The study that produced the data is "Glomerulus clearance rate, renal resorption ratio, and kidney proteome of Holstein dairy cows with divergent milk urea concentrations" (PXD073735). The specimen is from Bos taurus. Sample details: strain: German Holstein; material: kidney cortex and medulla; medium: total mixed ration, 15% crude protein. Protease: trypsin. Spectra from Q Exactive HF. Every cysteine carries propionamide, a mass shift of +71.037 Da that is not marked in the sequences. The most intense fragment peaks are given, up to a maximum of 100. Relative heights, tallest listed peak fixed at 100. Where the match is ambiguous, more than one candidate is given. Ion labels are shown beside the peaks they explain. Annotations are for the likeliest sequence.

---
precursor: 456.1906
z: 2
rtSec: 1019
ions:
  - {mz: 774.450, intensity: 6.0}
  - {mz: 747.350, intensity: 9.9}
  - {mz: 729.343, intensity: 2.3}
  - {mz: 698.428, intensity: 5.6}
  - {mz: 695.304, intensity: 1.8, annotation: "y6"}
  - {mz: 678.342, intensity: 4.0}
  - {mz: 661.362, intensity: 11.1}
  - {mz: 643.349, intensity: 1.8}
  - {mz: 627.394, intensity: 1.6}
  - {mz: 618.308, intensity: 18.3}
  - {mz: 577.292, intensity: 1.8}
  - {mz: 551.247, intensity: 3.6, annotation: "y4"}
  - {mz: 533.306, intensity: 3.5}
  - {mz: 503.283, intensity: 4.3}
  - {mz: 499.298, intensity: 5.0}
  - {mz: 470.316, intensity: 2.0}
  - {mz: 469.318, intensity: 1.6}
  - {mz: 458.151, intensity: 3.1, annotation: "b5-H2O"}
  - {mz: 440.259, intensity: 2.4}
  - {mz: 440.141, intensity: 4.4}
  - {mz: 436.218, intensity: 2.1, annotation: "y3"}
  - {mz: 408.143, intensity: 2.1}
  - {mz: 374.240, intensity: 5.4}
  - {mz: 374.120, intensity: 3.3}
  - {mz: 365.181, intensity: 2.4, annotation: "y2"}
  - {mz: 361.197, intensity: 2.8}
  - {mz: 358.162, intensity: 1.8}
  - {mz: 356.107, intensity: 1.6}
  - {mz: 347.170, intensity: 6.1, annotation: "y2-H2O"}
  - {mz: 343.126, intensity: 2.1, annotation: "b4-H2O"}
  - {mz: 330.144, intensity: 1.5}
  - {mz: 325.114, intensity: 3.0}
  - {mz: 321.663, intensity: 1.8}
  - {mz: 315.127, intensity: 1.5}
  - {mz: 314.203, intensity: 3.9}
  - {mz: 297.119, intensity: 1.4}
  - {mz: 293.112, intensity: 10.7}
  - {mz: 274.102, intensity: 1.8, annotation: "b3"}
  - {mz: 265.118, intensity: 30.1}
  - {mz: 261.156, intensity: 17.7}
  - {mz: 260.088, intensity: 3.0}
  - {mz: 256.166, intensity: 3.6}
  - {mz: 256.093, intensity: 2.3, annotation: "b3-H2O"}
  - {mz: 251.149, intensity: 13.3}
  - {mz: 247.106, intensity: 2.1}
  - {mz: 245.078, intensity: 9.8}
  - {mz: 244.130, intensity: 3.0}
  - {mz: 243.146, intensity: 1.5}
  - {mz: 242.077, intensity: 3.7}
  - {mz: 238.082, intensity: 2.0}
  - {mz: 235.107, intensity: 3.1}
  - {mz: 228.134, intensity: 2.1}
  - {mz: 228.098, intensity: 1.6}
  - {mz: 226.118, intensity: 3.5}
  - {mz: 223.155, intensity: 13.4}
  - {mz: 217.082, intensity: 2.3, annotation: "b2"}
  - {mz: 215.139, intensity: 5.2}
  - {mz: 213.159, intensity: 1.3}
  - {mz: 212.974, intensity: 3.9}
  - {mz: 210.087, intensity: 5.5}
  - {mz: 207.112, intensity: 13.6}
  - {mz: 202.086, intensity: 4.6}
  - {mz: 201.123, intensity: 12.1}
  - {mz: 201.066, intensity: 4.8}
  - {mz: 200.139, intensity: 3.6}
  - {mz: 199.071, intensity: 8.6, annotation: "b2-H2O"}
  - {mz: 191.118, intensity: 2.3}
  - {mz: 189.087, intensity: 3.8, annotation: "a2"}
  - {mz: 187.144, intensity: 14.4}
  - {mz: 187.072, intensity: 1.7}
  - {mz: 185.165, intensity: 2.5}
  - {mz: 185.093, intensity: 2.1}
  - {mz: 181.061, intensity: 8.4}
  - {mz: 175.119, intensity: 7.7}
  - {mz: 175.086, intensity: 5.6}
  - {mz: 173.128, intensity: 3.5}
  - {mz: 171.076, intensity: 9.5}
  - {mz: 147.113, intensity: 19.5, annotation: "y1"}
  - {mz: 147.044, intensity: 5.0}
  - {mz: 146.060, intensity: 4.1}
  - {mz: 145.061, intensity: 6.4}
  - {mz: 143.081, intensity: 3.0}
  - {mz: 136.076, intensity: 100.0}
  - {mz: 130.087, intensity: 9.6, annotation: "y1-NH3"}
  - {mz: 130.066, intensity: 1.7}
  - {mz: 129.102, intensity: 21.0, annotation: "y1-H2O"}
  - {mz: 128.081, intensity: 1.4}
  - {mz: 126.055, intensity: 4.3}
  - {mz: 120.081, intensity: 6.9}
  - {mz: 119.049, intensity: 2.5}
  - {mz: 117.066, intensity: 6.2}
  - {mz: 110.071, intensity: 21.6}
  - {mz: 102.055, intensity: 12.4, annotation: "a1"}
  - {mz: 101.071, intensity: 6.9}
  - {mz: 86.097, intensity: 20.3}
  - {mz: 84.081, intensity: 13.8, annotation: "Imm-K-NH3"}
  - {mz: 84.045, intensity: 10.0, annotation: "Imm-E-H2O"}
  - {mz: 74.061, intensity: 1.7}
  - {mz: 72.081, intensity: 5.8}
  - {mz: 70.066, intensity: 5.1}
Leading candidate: ESGSDAW[Dioxidation]K
Reliability: 40%
Runners-up: other (60%)
Precursor neutral mass: 910.367 Da